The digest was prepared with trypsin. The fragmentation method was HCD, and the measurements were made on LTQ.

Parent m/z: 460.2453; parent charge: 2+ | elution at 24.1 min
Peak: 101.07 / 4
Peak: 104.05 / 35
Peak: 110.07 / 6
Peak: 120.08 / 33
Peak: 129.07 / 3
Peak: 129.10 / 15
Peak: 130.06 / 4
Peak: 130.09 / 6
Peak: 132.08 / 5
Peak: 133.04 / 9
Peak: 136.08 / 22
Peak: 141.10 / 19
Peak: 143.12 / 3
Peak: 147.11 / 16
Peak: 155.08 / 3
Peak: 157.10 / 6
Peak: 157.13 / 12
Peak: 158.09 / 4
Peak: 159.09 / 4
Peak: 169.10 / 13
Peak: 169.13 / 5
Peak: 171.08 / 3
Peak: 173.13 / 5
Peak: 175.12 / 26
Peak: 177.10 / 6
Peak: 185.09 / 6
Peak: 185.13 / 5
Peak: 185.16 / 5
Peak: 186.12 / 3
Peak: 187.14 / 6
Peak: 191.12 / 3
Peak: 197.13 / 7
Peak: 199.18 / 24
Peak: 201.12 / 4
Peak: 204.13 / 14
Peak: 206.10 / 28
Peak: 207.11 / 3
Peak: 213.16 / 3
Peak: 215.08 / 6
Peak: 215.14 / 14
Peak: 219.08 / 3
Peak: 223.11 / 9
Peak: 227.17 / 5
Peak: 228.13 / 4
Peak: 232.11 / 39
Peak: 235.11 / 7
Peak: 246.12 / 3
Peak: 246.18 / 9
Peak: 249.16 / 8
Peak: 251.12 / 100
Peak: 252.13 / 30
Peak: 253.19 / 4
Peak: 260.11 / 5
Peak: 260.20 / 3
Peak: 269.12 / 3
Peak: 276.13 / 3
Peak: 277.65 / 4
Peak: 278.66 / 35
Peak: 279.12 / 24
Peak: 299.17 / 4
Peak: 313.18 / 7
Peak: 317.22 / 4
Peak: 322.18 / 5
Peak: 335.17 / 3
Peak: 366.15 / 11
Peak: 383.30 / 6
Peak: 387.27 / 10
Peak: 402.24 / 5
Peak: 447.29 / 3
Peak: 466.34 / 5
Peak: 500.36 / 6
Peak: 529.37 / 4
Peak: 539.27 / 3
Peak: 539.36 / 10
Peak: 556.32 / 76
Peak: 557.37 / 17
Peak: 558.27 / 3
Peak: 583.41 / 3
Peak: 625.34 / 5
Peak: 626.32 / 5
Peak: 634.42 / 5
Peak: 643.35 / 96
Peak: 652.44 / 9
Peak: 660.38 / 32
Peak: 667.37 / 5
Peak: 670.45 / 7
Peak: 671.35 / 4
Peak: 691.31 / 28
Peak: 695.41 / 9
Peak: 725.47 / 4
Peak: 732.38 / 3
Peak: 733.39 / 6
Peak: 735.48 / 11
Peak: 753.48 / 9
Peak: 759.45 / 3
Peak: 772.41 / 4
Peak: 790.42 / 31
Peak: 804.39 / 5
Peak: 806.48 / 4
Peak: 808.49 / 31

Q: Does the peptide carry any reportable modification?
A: Yes, it carries carbamidomethylation on C1 and carbamidomethylation on C3.

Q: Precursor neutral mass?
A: 918.476 Da, found by subtracting 1.00728 from the m/z and multiplying the difference by 2.

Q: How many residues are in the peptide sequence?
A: The peptide has 7 residues.

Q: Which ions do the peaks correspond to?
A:
175.12  y1 +R
387.27  y3 +LV
500.36  y4 +I
660.38  y5 +C(cam)
759.45  y6 +V
260.11  b2 +C(cam)V
158.09  y1-NH3
322.18  y5-NH3 2+
133.04  a1
232.11  a2

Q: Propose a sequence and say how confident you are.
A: C(cam)VC(cam)ILVR
Confidence in the match: firm, 98%

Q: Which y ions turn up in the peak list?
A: y1, y3, y4, y5 and y6.

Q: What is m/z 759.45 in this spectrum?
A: The peak at m/z 759.45 belongs to y6, i.e. the last 6 residues (VCILVR), charge 1+.

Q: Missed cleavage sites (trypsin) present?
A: No.

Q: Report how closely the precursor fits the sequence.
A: The error is -2.0 ppm relative to the theoretical m/z of 460.2462.